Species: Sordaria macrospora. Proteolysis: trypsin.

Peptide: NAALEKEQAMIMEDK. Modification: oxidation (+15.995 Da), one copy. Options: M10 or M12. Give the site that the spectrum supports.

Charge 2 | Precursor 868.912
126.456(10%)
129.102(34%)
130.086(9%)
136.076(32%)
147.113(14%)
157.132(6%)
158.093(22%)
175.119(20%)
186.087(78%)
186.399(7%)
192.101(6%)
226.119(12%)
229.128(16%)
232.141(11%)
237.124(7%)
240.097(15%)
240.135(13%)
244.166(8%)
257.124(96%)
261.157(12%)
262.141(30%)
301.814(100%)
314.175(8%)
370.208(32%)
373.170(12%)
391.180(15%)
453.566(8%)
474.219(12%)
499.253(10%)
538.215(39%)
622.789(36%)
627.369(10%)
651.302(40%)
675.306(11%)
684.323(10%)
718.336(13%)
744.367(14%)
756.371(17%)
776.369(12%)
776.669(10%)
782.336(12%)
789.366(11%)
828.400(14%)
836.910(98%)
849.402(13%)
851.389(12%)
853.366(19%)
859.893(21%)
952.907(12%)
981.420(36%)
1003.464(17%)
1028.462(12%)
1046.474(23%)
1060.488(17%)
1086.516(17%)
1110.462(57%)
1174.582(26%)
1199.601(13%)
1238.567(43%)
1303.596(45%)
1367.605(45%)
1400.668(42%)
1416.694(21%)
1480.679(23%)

The site of modification is M12; the peptide is NAALEKEQAMIM(+15.99)EDK. The assignment to M12 agrees with y4 at 538.215, y5 at 651.302 and b10 at 1086.516, while the assignment to M10 does not.

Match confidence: confident, 99%
Fragment ions:
- 147.113: y1
- 262.141: y2
- 391.180: y3
- 538.215: y4
- 651.302: y5
- 782.336: y6
- 853.366: y7
- 981.420: y8
- 1110.462: y9
- 1238.567: y10
- 1367.605: y11
- 684.323: y11++
- 1480.679: y12
- 776.369: y13++
- 186.087: b2
- 257.124: b3
- 370.208: b4
- 499.253: b5
- 756.371: b7
- 1086.516: b10
- 1199.601: b11
- 129.102: y1-H2O
- 130.086: y1-NH3
- 373.170: y3-H2O
- 474.219: y4-CH4SO
- 718.336: y6-CH4SO
- 1046.474: y9-CH4SO
- 675.306: y11-H2O++
- 1416.694: y12-CH4SO
- 744.367: y13-CH4SO++
- 240.097: b3-NH3
- 158.093: a2
- 229.128: a3
- 836.910: p-CH4SO++
- 859.893: p-H2O++